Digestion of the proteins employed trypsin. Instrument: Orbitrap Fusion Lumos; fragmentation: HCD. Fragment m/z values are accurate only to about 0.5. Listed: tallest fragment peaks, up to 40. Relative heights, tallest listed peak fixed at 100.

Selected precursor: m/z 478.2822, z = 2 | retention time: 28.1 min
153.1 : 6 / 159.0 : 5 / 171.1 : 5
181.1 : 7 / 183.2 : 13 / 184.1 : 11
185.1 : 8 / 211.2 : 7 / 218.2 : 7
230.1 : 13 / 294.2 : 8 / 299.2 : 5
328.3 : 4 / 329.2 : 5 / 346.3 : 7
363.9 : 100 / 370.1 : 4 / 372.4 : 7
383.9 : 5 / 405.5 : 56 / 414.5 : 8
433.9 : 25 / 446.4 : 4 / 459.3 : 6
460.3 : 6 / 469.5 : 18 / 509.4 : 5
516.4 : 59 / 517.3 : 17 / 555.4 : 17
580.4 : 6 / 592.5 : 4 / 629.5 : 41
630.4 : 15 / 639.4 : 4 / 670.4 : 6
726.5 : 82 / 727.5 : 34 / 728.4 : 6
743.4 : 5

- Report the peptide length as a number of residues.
  Residues: 10.

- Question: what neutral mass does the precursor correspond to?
  With 1.00728 as the proton mass, (m/z − 1.00728) × 2 = 954.550 Da.

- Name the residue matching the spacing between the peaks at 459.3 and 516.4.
  For a gap of 57.1, the match is glycine (G), with residue mass 57.0.

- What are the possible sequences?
  AGTPLGLQAK (confidence 0.99)

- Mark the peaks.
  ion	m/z
y2	218.2
b3	230.1
a4	299.2
y3-H2O	328.3
y3-NH3	329.2
y3	346.3
y7^2	363.9
y8-H2O^2	405.5
y8^2	414.5
y9-H2O^2	433.9
y4	459.3
p-H2O^2	469.5
y5	516.4
y5+i	517.3
b7-H2O	592.5
y6	629.5
y6+i	630.4
y7	726.5
y7+i	727.5

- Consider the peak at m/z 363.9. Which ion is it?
  m/z 363.9 is identified as y7^2, representing the last 7 residues (PLGLQAK), charge 2+.

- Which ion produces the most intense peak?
  The ion y7^2 gives the peak at m/z 363.9; it corresponds to the last 7 residues (PLGLQAK), charge 2+.

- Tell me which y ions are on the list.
  y2, y3, y4, y5, y6, y7 and y8.